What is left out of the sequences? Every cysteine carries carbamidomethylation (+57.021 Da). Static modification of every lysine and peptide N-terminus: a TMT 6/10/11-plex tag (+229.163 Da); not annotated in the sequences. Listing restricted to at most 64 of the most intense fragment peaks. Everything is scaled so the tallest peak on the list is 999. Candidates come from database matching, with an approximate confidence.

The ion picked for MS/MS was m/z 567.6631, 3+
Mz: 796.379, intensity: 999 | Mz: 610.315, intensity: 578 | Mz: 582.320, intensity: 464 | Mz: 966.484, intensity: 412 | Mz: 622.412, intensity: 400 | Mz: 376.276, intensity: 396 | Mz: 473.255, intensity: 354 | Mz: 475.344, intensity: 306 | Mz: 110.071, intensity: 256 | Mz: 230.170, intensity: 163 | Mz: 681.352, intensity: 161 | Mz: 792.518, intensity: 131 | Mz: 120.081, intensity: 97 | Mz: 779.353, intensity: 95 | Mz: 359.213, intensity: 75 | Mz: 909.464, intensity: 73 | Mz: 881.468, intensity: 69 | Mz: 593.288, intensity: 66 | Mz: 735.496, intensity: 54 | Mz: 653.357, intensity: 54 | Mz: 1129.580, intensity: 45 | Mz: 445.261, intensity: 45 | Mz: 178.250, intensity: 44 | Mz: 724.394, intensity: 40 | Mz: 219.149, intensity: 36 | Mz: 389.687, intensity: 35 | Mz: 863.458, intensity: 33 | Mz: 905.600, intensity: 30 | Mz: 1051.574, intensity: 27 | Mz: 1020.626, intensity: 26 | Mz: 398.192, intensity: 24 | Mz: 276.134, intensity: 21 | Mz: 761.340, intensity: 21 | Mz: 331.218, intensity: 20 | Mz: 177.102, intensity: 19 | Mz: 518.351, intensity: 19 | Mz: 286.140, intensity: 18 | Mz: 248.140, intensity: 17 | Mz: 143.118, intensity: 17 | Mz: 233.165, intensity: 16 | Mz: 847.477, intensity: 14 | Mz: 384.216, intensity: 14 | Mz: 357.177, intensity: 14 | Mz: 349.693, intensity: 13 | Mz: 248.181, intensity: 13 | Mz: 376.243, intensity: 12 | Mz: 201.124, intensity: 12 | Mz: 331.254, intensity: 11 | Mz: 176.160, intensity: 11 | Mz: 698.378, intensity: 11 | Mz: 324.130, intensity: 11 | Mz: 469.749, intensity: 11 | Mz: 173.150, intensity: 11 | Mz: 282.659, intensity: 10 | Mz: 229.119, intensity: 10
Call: ENHADLGIFVK, very strong
Formula: C72[13C]8H127N17[15N]2O21
Matched intensity: 91%
Backbone bonds with an ion: 10 of 10
From protein: Partitioning defective 3 homolog (PARD3, Q8TEW0)
Protein positions: 612-622
Order not shown by the fragments: none
Annotated peaks:
796.38 b5+
610.32 b3+
582.32 a3+
966.48 b7+
622.41 y3+
376.28 y1+
473.26 b2+
475.34 y2+
110.07 H immonium
230.17 intact tag
681.35 b4+
792.52 y5+
120.08 F immonium
779.35 b5-NH3+
359.21 b1+
909.46 b6+
881.47 a6+
593.29 b3-NH3+
735.50 y4+
653.36 a4+
445.26 a2+
389.69 b5-H2O++
905.60 y6+
1020.63 y7+
331.22 a1+
286.14 int. DLG
357.18 int. ADLG
201.12 int. DL-CO
324.13 int. HAD
229.12 int. DL

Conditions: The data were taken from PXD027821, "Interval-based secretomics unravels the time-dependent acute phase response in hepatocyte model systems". This one is from Homo sapiens. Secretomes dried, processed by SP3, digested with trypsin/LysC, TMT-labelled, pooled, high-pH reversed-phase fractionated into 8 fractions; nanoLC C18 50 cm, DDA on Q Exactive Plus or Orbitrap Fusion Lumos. Digestion was done with trypsin.